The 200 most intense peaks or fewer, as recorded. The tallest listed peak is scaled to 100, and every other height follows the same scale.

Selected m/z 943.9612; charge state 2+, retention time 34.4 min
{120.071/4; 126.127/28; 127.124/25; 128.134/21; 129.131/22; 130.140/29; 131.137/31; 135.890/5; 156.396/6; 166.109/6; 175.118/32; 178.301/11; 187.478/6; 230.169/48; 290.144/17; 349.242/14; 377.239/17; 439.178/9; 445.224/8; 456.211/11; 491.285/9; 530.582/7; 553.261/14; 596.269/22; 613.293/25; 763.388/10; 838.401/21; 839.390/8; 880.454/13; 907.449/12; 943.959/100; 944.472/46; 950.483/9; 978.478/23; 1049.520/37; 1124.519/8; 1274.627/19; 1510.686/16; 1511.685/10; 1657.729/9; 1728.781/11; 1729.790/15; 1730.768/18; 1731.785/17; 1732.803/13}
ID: [TMT6plex]-FGGSGQGSAAPQPPEDR (confidence 99%)
Modified residues: a TMT 6/10/11-plex tag on the N-terminus | Monoisotopic mass: 1885.9121 Da | Precursor mass error: -2.3 ppm | Bond coverage: 9 of 16 | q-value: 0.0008 | Species: Mus musculus | Measured neutral mass: 1885.908 Da | Order not fixed by the main ion series: S4-Q6, G7-S8, P11-Q12, P13-E15
Peak assignments: 126.127 reporter, 127.124 reporter, 128.134 reporter, 129.131 reporter, 130.140 reporter, 131.137 reporter, 175.118 y1+, 230.169 whole tag, 290.144 y2+, 349.242 a1+, 377.239 b1+, 439.178 internal PPED, 491.285 b3+, 596.269 y5-NH3+, 613.293 y5+, 763.388 b6+, 838.401 y7+, 907.449 b8+, 943.959 parent++, 950.483 a9+, 978.478 b9+, 1049.520 b10+, 1124.519 y11+, 1274.627 b12+, 1510.686 y16+, 1511.685 y16+ M+1

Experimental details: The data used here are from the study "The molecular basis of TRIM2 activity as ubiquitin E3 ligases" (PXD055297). The study covers Homo sapiens and Mus musculus. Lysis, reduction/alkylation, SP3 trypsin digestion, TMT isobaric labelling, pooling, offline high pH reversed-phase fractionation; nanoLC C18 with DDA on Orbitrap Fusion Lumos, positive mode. Conditions of this sample: method: TMT isobaric labelling, high pH reversed-phase fractionation, nanoLC-MS/MS DDA; fraction: fraction 7. Protease: trypsin. Fragmentation mode: HCD.